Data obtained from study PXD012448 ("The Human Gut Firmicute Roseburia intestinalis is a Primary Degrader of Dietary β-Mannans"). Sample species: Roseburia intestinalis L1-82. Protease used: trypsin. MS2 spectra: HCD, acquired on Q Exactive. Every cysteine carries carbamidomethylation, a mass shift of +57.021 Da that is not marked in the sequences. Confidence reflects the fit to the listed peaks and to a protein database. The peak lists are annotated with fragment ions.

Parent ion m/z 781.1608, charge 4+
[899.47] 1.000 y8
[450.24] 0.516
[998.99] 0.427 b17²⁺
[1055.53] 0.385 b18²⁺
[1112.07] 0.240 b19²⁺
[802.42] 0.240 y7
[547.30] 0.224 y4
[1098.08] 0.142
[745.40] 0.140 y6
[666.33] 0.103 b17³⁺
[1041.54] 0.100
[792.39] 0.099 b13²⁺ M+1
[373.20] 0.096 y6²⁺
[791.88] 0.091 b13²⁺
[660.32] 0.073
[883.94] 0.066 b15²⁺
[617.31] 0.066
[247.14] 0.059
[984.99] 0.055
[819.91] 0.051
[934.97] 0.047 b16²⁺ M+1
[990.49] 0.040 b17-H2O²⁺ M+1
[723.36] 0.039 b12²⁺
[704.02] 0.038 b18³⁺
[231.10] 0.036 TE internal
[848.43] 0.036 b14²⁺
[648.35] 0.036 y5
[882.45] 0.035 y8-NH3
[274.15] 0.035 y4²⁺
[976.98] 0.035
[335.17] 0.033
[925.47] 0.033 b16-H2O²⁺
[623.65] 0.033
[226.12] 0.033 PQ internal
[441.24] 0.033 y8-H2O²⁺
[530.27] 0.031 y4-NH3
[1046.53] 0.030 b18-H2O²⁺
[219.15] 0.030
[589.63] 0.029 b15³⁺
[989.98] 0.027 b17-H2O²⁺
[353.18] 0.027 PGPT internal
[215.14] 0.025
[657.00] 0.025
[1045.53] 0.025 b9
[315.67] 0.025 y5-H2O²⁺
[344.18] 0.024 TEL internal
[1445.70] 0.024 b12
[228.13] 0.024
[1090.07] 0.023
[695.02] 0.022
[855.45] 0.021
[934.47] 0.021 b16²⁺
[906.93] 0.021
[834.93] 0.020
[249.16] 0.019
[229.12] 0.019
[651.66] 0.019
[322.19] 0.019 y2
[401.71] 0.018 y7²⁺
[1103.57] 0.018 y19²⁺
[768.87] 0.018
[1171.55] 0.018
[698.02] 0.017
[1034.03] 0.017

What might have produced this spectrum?
LAFEGRLEEERDHIATELIPGPTPQFR
Reliability: 0.99
Not ruled out: none close

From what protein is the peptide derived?
Iron hydrogenase 1 (RIL182_02332, A0AAQ2Z6R5), residues 21 to 47 (other genes whose proteins hold it: 1).

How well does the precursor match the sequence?
Against the calculated m/z of 781.1571, the error is +4.8 ppm.

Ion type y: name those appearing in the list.
y2, y4, y5, y6, y7, y8 and y19.

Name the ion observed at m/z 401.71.
The ion observed at m/z 401.71 is y7²⁺. It represents the last 7 residues (GPTPQFR), charge 2+.